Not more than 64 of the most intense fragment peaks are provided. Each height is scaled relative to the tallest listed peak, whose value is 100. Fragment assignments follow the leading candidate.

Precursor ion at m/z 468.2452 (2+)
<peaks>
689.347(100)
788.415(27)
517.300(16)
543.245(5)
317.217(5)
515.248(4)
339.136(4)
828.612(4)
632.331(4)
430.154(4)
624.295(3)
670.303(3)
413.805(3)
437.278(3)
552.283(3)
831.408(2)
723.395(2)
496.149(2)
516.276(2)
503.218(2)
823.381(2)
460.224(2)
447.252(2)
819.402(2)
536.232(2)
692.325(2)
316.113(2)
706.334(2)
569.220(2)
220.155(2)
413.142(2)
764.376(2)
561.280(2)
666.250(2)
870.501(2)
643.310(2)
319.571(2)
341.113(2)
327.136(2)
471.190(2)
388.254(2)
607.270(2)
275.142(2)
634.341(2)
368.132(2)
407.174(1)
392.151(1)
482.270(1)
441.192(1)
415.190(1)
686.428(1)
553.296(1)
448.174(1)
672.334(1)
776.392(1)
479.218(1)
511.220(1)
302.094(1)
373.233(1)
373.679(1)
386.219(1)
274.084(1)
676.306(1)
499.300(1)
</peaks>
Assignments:
ion	m/z
y3	317.217
y4	388.254
y5	517.300
y6	632.331
y7	689.347
y8	788.415
b7	676.306
DEA internal	316.113
Top hit: FVGDEAGLK (0.99)
PTMs: none | Elemental formula: C42H66N10O14 | Bonds covered: 7 of 8 | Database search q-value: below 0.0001 | Organism: Flavobacterium johnsoniae | Order not fixed by the main ion series: L8-K9

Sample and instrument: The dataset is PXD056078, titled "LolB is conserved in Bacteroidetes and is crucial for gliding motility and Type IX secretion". Source organism: Flavobacterium johnsoniae. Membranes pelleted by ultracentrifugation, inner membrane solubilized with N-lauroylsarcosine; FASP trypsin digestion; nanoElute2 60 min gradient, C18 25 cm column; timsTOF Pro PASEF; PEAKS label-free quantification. Proteolysis was carried out with trypsin. MS used: timsTOF Pro.